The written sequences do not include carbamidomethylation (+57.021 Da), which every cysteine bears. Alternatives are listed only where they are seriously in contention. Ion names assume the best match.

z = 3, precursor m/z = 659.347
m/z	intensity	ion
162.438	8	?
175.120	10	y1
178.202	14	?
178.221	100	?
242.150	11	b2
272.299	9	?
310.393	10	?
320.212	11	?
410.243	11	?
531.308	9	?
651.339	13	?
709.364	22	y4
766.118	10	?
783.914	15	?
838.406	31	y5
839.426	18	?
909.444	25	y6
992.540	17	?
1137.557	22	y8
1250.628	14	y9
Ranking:
1. LQGWQLIDLAEEYK(+114.04)R	99%
Modifications: a diglycine remnant of ubiquitin on K14; Chemical formula: C89H138N24O27; Share of listed intensity explained: 36%; Bond coverage: 7 of 14; Precursor neutral mass: 1975.019 Da

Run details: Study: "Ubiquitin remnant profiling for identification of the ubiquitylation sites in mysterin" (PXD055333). The sample is from Homo sapiens. Sample details: strain: HEK293T; material: cells; genotype: mysterin RING finger mutant (H4014N) overexpression; extract: K-ε-GG ubiquitin remnant peptide enrichment. The proteins underwent trypsin digestion. Instrument: Orbitrap Fusion Lumos; fragmentation: HCD.